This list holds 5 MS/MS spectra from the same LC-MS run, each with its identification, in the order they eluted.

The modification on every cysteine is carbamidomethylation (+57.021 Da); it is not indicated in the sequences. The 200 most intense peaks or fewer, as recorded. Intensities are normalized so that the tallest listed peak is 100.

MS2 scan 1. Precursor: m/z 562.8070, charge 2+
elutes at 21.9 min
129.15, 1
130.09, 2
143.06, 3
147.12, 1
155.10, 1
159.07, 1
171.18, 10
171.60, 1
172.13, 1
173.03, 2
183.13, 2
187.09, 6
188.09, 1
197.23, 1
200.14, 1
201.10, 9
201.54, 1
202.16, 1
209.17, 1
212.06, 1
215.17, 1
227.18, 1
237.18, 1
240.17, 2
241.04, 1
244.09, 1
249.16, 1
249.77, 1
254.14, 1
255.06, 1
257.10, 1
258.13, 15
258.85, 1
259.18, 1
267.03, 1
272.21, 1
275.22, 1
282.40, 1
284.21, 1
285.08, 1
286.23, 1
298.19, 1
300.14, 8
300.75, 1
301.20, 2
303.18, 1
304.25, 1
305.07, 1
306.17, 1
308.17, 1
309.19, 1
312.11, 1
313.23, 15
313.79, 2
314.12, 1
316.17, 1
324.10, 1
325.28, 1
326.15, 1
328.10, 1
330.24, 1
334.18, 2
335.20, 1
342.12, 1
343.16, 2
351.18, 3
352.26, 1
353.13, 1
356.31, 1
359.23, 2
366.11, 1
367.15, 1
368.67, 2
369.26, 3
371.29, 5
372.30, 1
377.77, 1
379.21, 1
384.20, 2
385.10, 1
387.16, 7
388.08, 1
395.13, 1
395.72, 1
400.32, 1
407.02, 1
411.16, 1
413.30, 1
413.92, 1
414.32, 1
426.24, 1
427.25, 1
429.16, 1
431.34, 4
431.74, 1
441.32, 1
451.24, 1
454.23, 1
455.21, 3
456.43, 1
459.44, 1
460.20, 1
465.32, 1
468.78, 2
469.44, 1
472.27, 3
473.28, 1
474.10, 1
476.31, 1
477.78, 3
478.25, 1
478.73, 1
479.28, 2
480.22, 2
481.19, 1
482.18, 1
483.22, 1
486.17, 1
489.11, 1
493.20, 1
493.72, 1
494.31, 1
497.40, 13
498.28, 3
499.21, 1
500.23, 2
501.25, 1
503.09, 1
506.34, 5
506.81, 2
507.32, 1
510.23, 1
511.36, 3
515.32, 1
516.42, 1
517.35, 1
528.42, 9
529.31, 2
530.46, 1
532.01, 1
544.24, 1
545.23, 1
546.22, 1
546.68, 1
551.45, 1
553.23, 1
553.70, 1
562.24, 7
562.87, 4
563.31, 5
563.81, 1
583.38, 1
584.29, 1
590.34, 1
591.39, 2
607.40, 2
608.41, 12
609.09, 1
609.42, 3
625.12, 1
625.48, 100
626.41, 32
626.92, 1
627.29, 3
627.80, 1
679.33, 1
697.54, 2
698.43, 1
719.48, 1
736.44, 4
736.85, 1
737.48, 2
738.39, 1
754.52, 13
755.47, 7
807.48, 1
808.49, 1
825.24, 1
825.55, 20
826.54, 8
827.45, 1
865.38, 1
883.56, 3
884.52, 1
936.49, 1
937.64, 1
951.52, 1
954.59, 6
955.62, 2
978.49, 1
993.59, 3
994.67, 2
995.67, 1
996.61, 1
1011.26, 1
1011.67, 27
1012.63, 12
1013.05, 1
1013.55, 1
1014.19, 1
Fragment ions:
ion	m/z
y3	431.34
y4	528.42
y5	625.48
y5^2	313.23
y6	754.52
y7	825.55
y8	954.59
y9	1011.67
y9^2	506.34
b2	171.18
b3	300.14
b4	371.29
b5	500.23
y4-NH3	511.36
y5-H2O	607.40
y5-NH3	608.41
y6-H2O	736.44
y9-H2O	993.59
y9-H2O^2	497.40
b4 iso1	372.30
b5 iso1	501.25
y4 iso1	529.31
y5 iso1	626.41
y6 iso1	755.47
y7 iso1	826.54
y8 iso1	955.62
y9-H2O iso1	994.67
y9 iso1	1012.63
Rank 1: IGEAEPPRQK (99%)
Molecular formula: C48H81N15O16; Cleavages seen: 7 of 9; Measured neutral mass: 1123.599 Da; Residues whose order the peaks leave open: R8-K10

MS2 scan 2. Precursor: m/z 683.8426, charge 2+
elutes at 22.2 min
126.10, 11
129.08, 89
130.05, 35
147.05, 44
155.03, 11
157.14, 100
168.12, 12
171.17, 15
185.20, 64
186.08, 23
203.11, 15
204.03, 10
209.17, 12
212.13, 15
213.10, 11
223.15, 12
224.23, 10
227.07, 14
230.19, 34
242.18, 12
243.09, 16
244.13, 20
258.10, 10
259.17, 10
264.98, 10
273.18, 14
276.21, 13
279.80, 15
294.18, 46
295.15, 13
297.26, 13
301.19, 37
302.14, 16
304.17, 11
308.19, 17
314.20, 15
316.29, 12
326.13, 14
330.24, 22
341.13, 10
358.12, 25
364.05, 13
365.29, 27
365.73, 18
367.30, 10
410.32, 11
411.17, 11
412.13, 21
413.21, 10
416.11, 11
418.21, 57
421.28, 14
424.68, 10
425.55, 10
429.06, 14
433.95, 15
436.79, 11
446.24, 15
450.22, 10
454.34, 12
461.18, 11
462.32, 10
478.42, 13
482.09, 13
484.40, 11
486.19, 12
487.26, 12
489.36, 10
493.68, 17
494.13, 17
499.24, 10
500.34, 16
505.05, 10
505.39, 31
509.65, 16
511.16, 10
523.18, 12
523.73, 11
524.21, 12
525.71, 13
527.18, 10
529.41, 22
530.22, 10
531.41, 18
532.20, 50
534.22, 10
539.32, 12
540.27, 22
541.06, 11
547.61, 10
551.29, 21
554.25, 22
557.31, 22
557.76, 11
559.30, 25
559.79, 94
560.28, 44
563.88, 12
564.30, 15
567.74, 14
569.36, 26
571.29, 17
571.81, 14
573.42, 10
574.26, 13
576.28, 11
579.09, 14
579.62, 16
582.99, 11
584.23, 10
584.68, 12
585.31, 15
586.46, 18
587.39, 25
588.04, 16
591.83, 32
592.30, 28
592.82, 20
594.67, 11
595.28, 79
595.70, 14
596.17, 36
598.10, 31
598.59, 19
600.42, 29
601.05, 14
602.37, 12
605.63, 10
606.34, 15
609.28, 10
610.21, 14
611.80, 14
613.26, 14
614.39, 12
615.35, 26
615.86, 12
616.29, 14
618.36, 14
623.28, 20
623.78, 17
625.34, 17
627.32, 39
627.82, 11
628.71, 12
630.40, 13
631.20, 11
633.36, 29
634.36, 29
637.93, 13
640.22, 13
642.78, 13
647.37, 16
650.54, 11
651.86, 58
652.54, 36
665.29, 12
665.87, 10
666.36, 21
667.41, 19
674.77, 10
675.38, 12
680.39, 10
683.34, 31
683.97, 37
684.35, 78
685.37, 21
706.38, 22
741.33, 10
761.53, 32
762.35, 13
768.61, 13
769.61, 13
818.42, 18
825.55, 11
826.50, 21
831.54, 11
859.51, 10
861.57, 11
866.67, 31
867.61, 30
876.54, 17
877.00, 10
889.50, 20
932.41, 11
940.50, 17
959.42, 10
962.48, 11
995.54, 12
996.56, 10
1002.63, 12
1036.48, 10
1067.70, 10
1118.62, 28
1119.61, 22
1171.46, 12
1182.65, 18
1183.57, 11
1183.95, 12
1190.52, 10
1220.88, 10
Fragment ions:
ion	m/z
y1	147.05
y2	294.18
y3	365.29
y5	569.36
y7	825.55
y8	940.50
y11	1182.65
y11^2	591.83
y12^2	627.32
b2	185.20
b3	242.18
b10	1002.63
y1-H2O	129.08
b5-NH3	410.32
a2	157.14
y11 iso1	1183.57
Rank 1: IAGGQDKQGFAM(+15.99)K (99%)
Molecular formula: C58H95N17O19S; Cleavages seen: 9 of 12; Measured neutral mass: 1365.671 Da; Residues whose order the peaks leave open: G4-Q5, K7-Q8, G9-F10

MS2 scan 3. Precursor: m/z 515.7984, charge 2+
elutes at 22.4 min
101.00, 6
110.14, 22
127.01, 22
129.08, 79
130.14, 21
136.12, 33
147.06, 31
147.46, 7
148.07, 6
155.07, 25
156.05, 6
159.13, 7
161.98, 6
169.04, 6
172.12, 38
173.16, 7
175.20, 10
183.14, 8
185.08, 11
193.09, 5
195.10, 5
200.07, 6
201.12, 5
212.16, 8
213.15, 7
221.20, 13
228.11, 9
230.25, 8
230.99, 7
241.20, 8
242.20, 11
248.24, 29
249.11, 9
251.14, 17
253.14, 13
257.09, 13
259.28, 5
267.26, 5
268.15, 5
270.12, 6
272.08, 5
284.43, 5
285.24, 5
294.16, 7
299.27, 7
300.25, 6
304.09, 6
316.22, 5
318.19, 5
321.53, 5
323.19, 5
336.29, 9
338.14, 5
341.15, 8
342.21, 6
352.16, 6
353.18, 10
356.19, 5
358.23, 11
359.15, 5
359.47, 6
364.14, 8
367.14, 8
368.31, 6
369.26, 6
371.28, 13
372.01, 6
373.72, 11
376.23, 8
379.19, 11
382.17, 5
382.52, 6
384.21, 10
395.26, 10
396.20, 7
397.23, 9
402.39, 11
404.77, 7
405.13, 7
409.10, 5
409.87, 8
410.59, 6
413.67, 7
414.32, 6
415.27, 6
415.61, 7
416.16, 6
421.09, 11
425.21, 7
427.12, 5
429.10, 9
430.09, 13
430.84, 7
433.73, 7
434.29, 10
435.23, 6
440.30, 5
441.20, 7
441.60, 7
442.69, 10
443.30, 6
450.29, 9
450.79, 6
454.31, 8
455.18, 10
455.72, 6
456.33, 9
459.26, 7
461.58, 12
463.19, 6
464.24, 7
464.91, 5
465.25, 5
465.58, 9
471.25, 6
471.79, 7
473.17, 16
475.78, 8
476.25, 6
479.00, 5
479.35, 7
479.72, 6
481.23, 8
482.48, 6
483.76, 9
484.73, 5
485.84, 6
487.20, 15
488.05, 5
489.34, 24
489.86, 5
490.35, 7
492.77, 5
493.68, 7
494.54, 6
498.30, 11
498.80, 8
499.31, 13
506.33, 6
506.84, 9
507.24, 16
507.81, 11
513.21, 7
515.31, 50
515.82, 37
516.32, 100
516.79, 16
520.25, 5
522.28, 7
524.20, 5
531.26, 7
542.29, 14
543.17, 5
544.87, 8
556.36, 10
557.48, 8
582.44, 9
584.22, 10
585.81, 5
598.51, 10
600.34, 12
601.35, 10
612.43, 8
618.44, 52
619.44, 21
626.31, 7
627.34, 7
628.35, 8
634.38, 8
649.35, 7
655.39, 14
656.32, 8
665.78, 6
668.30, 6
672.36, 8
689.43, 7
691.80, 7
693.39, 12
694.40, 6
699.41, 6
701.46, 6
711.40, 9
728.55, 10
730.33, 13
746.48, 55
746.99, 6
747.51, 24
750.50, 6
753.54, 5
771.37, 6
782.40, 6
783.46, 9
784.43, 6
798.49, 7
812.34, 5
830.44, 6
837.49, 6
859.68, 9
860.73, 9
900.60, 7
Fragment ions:
ion	m/z
y1	147.06
y2	248.24
y3	376.23
y4	489.34
y5	618.44
y6	746.48
b2	172.12
b5	542.29
b6	655.39
b7	783.46
y1-H2O	129.08
b2-NH3	155.07
b3-H2O	267.26
b4-H2O	395.26
prec-H2O^2	506.84
b5 iso1	543.17
y5 iso1	619.44
b6 iso1	656.32
Rank 1: GNLKELQTK (99%)
Molecular formula: C44H79N13O15; Cleavages seen: 7 of 8; Measured neutral mass: 1029.582 Da; Residues whose order the peaks leave open: G1-N2

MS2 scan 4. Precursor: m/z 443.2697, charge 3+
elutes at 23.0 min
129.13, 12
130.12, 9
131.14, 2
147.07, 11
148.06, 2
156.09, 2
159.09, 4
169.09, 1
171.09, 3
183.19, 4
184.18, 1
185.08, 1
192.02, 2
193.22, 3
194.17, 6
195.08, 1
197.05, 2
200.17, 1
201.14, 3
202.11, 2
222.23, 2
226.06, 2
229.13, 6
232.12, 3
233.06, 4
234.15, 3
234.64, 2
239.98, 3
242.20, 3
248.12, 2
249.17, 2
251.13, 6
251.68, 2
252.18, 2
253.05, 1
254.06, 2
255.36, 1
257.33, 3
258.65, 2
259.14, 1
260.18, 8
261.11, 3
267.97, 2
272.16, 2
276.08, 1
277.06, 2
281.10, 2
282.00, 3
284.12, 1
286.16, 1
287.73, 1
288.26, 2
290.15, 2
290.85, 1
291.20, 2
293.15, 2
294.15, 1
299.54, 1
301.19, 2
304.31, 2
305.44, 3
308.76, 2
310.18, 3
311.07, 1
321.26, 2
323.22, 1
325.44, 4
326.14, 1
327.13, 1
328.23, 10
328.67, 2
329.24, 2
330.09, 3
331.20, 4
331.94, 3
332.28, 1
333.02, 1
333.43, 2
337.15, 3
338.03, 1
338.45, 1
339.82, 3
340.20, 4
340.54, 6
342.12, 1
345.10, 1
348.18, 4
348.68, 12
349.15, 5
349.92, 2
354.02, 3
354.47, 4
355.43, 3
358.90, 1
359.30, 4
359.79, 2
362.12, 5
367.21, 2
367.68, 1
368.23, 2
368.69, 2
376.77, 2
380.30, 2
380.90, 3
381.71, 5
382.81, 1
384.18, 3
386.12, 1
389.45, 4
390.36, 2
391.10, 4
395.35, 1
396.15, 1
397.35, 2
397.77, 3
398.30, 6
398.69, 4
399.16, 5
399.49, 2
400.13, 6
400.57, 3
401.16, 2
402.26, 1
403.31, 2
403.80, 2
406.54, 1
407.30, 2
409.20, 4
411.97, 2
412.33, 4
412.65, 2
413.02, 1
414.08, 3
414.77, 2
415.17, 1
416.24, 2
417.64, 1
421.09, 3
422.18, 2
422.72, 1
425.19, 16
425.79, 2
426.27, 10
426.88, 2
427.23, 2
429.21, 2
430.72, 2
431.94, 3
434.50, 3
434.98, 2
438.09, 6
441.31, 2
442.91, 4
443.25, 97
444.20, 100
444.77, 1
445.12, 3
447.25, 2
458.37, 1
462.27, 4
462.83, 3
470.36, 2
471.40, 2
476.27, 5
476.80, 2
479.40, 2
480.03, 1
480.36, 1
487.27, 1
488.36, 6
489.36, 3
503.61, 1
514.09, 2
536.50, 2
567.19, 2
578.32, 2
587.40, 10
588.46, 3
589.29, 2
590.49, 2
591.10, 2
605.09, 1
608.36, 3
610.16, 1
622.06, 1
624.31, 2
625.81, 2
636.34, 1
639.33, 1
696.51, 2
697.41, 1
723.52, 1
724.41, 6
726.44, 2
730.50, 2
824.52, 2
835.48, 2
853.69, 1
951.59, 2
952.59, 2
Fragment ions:
ion	m/z
y1	147.07
y2	260.18
y3	359.30
y4	488.36
y5	587.40
y9^2	536.50
b6-H2O	723.52
a2	229.13
y1-H2O or b2^2	129.13
y5 iso1	588.46
Rank 1: QKKEQVVEVLK (99%)
Molecular formula: C59H106N16O18; Cleavages seen: 6 of 10; Measured neutral mass: 1326.787 Da; Residues whose order the peaks leave open: Q1-K2, K3-V6

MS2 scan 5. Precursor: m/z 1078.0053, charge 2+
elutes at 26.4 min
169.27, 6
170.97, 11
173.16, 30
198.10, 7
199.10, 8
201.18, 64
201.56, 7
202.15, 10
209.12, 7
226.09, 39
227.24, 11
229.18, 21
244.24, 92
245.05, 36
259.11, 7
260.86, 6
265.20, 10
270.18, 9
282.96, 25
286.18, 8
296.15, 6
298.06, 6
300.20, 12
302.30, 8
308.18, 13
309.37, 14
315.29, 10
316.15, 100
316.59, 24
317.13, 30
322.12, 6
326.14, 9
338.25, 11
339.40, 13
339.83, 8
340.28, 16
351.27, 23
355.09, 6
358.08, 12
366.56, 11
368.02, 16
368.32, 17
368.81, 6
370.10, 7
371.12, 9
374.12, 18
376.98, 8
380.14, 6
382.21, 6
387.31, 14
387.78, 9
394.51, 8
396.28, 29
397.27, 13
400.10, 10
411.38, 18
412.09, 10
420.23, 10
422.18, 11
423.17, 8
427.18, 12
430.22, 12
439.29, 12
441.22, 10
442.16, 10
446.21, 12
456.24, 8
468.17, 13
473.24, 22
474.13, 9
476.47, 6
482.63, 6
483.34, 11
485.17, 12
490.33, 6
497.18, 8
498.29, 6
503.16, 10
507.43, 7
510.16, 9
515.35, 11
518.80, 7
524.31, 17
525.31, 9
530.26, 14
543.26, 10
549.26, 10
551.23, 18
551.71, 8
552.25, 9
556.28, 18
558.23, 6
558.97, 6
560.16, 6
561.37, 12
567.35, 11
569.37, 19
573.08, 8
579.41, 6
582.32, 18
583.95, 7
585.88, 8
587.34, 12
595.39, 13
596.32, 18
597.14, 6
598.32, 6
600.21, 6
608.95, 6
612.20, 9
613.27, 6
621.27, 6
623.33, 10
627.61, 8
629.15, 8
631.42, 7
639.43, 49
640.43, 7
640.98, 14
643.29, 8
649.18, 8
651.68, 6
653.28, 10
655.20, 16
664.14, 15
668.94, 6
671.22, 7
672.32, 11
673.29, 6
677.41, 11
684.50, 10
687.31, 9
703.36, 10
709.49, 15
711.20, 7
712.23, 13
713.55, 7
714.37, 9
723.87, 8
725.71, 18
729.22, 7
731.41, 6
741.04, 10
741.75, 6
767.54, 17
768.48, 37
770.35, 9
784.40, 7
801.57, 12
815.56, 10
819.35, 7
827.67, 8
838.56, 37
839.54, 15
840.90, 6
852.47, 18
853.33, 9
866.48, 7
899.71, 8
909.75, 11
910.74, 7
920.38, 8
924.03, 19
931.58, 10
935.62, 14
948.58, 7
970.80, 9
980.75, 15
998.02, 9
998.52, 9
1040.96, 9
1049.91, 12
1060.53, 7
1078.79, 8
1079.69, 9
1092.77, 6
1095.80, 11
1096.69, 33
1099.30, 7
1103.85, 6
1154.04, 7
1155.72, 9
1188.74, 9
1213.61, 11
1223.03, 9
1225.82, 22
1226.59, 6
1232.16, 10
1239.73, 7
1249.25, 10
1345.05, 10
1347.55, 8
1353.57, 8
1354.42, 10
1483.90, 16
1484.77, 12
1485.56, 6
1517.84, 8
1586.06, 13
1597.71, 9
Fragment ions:
ion	m/z
y2	244.24
y5	582.32
y6	639.43
y7	767.54
y8	838.56
y10	980.75
y11	1095.80
y13^2	677.41
b2	201.18
b3	316.15
b5	558.23
b6	673.29
b9	1060.53
y2-H2O	226.09
y3-NH3	340.28
b3-H2O	298.06
b6-H2O	655.20
b7-H2O	784.40
a2	173.16
a5	530.26
y6 iso1	640.43
y8 iso1	839.54
Rank 1: AEDLEDEEEDAAAKGPQLPK (99%)
Molecular formula: C90H143N23O38; Cleavages seen: 12 of 19; Measured neutral mass: 2153.996 Da; Residues whose order the peaks leave open: A1-E2, L4-E5, P16-L18, P19-K20

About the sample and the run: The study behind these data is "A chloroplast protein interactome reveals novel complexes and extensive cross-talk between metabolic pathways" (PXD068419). The specimen is from Chlamydomonas reinhardtii. Recorded for this sample: material: cells; genotype: expressing Venus-3xFLAG-tagged chloroplast protein; treatment: anti-FLAG affinity purification; medium: TP medium, air bubbling, 150 umol photons m-2 s-1 light; extract: FLAG pull-down eluate, in-gel tryptic digest. Digestion was done with trypsin. Mass spectrometer used: Orbitrap Fusion Lumos. Fragments were measured at unit resolution, so match them within 0.5 m/z.